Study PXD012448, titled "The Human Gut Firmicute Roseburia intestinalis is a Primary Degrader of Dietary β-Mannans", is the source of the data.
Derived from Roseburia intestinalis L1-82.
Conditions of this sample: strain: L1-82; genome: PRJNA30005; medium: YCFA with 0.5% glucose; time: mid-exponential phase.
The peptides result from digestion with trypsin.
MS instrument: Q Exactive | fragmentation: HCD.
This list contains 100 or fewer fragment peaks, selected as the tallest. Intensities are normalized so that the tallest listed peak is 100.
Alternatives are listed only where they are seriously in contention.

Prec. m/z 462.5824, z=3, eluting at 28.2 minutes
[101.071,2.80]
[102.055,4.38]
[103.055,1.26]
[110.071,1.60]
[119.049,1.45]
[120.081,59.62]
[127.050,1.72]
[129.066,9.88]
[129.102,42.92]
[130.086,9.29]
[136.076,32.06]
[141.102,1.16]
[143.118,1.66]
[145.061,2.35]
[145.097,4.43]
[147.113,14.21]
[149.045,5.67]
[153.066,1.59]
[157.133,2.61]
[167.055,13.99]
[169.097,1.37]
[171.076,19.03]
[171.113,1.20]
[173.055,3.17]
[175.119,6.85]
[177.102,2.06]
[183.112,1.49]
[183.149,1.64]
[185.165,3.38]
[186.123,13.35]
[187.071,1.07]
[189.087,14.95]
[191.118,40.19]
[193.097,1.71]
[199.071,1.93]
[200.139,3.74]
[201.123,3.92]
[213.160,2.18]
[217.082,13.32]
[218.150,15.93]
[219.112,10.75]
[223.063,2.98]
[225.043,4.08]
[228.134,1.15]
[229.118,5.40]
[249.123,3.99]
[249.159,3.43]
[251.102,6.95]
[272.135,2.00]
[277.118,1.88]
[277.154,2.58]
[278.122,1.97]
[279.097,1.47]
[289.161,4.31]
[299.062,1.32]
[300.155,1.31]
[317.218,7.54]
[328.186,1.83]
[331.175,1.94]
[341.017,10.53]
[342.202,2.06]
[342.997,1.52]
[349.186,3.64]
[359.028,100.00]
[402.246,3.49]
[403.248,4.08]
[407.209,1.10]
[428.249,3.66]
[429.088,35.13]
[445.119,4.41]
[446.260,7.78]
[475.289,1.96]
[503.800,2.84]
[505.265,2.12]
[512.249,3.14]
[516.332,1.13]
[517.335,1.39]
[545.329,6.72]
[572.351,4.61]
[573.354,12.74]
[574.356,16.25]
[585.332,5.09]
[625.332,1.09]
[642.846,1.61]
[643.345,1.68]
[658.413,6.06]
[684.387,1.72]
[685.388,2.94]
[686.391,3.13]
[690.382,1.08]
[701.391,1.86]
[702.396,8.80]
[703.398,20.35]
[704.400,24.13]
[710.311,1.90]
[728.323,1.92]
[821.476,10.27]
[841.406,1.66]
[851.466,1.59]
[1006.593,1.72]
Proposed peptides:
#1 TDYGKYLVEVAK (prob. 99%)
PTMs: none
Explained intensity: 31%
Bonds covered: 11 of 11
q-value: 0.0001
From protein: Glucose-1-phosphate thymidylyltransferase (rfbA, C7G9J9)
Protein positions: 279-290
Organism: Roseburia intestinalis
Neutral mass: 1384.725 Da
Peak identities:
102.055 → imm E
129.102 → y1-H2O
130.086 → y1-NH3
136.076 → imm Y
147.113 → y1
189.087 → a2
199.071 → b2-H2O
200.139 → y2-H2O
201.123 → y2-NH3
217.082 → b2
218.150 → y2
300.155 → int(EVA)
317.218 → y3
328.186 → int(VEV)
342.202 → int(LVE)
349.186 → int(YGK)
428.249 → y4-H2O
446.260 → y4
475.289 → y8++
503.800 → y9++
505.265 → int(YLVE)
512.249 → int(YGKY)
545.329 → y5
585.332 → y10++
642.846 → y11++
643.345 → y11++ 13C
658.413 → y6
710.311 → b6-H2O
728.323 → b6
821.476 → y7
841.406 → b7
1006.593 → y9